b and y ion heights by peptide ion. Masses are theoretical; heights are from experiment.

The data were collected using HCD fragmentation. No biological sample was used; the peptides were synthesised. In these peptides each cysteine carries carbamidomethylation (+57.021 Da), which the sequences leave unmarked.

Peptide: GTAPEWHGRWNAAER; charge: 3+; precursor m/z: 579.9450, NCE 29
159.076 6 b2
175.119 6 y1
375.199 1 y3
451.733 1 y7++
480.244 13 y8++
548.773 19 y9++
641.813 29 y10++
706.334 17 y11++
746.358 7 y6
754.861 100 y12++
790.379 24 y13++

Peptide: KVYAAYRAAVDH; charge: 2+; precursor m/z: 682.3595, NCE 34
156.077 100 y1
228.171 16 b2
271.104 40 y2
370.172 8 y3
391.234 7 b3
441.209 6 y4
451.728 1 y8++
462.271 5 b4
487.246 3 y9++
497.777 2 b9++
512.246 5 y5
533.308 4 b5
547.311 2 b10++
568.778 26 y10++
604.825 7 b11++
618.312 7 y11++
668.347 6 y6
696.372 2 b6
831.411 13 y7
852.473 4 b7
902.448 22 y8
923.510 2 b8
973.485 32 y9
994.547 8 b9
1093.615 10 b10
1136.548 73 y10
1208.642 38 b11
1235.617 21 y11

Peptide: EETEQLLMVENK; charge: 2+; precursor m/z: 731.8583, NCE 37
147.113 27 y1
259.092 45 b2
261.156 100 y2
390.198 55 y3
489.183 5 b4
489.267 64 y4
552.292 3 y9++
617.241 5 b5
620.307 61 y5
730.325 6 b6
733.391 57 y6
843.409 3 b7
846.475 32 y7
974.534 12 y8
1103.577 5 y9
1204.624 7 y10

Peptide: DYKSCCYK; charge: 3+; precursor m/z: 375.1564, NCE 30
147.113 57 y1
310.176 41 y2
423.186 77 y6++
470.207 47 y3
630.237 21 y4
717.269 100 y5

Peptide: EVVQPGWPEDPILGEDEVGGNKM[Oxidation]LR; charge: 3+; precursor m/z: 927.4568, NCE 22
175.119 1 y1
229.118 51 b2
288.203 1 y2
328.187 40 b3
435.238 1 y3
445.747 1 y8++
456.245 77 b4
510.269 1 y9++
553.298 3 b5
563.333 1 y4
567.782 1 y10++
610.320 4 b6
660.814 2 y12++
717.356 1 y13++
734.398 1 y6
791.419 3 y7
796.399 39 b7
822.425 15 y15++
879.938 3 y16++
890.488 1 y8
893.452 1 b8
944.459 1 y17++
992.986 99 y18++
1019.530 2 y9
1086.026 5 y19++
1114.536 5 y20++
1134.557 1 y10
1163.063 100 y21++
1227.092 3 y22++
1276.626 1 y23++
1320.621 1 y12
1433.705 1 y13
1643.842 3 y15

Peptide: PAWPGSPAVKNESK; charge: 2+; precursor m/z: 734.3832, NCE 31
147.113 7 y1
169.097 38 b2
234.145 6 y2
355.176 41 b3
363.187 1 y3
436.745 2 y8++
452.229 4 b4
477.230 5 y4
480.261 1 y9++
508.772 2 y10++
557.299 25 y11++
596.283 4 b6
605.325 11 y5
617.814 1 b12++
650.338 32 y12++
661.330 1 b13++
685.857 2 y13++
704.394 3 y6
764.373 1 b8
775.431 1 y7
863.441 1 b9
872.484 20 y8
959.516 4 y9
1016.537 11 y10
1113.590 100 y11
1234.621 2 b12
1299.669 3 y12
1370.706 2 y13